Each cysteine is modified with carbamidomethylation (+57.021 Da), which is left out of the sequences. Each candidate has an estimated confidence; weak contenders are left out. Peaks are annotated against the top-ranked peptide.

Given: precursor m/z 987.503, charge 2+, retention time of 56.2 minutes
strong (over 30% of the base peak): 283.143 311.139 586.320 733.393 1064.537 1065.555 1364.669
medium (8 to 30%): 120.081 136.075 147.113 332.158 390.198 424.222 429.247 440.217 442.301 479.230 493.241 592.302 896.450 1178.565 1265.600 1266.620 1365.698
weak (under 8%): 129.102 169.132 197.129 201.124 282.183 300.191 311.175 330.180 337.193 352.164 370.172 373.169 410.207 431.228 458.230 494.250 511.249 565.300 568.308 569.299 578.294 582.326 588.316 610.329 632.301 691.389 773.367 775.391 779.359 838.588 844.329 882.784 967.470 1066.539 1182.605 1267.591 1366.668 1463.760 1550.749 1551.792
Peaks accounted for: 120.081 = imm(F) | 129.102 = y1-H2O | 136.075 = imm(Y) | 147.113 = y1 | 169.132 = PV-CO internal | 197.129 = PV internal | 201.124 = LS internal | 282.183 = LSV-H2O internal | 283.143 = a2 | 300.191 = LSV internal | 311.139 = b2 | 332.158 = PAY internal | 370.172 = SNPA internal | 373.169 = y3-NH3 | 390.198 = y3 | 424.222 = b3 | 479.230 = PAYF internal | 493.241 = b4-H2O | 511.249 = b4 | 568.308 = y5-H2O | 569.299 = y5-NH3 | 582.326 = a5 | 586.320 = y5 | 592.302 = b5-H2O | 610.329 = b5 | 691.389 = b6-H2O | 733.393 = y6 | 896.450 = y7 | 967.470 = y8 | 1064.537 = y9 | 1178.565 = y10 | 1265.600 = y11 | 1364.669 = y12 | 1463.760 = y13
Candidates, best first:
  YFLSVVSNPAYFPVNEK (confidence 0.99)
Chemical formula: C95H136N20O26 | Calculated mass: 1972.9935 Da | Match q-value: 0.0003 | Organism: Bacillus subtilis | Measured neutral mass: 1972.991 Da | Stretches of unproven order: Y1-F2, P13-V14, N15-E16

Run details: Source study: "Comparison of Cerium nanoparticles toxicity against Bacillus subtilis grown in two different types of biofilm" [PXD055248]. Derived from Bacillus subtilis. Digestion of the proteins employed trypsin. MS instrument: Q Exactive.